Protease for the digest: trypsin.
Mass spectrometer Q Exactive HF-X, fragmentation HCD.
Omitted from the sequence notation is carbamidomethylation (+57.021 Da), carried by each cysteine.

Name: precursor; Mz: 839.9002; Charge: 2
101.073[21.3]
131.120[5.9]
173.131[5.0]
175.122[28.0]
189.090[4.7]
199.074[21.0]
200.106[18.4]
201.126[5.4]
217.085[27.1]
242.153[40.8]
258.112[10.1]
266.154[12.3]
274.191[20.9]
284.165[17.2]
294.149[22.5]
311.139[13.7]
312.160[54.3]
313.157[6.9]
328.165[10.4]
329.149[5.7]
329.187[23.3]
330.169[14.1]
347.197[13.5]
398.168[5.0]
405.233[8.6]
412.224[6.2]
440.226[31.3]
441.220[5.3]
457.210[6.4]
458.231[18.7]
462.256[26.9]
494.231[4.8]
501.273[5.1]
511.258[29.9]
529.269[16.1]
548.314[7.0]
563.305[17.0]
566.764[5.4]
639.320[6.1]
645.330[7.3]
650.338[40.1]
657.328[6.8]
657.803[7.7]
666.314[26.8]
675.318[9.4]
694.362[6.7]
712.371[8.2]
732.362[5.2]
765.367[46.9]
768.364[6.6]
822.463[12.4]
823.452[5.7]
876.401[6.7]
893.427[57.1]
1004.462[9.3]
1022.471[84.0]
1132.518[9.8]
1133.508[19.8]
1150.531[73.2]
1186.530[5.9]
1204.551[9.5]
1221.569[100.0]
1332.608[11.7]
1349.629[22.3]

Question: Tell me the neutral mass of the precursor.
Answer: 1677.786 Da, calculated as (m/z − 1.00728) × 2.

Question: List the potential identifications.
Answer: ESIQAQEQDSTGMVR (prob. 0.99)

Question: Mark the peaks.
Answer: 101.073 imm. Q | 173.131 SI-CO internal | 175.122 y1 | 189.090 a2 | 199.074 b2-H2O | 200.106 QA internal | 201.126 SI internal | 217.085 b2 | 242.153 IQ internal | 258.112 QE internal | 274.191 y2 | 311.139 AQE-H2O internal | 312.160 b3-H2O | 328.165 QAQ internal | 329.149 AQE internal | 329.187 SIQ internal | 330.169 b3 | 405.233 y3 | 457.210 QAQE internal | 458.231 b4 | 462.256 y4 | 501.273 a5 | 511.258 b5-H2O | 529.269 b5 | 563.305 y5 | 566.764 y10-H2O++ | 639.320 b6-H2O | 650.338 y6 | 657.328 b6 | 666.314 y12-H2O++ | 675.318 y12++ | 765.367 y7 | 768.364 b7-H2O | 876.401 y8-NH3 | 893.427 y8 | 1004.462 y9-H2O | 1022.471 y9 | 1132.518 y10-H2O | 1133.508 y10-NH3 | 1150.531 y10 | 1204.551 y11-NH3 | 1221.569 y11 | 1332.608 y12-NH3 | 1349.629 y12

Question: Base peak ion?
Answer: m/z 1221.569 is assigned as y11, that is, the last 11 residues (AQEQDSTGMVR), charge 1+.

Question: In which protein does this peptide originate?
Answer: Phosphate-binding protein (MX635_08100, A0AAW8RAF7, Carnobacterium divergens), residues 172 to 186; the same sequence is also encoded elsewhere (other genes: 1).

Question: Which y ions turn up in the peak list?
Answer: y1, y2, y3, y4, y5, y6, y7, y8, y9, y10, y11 and y12.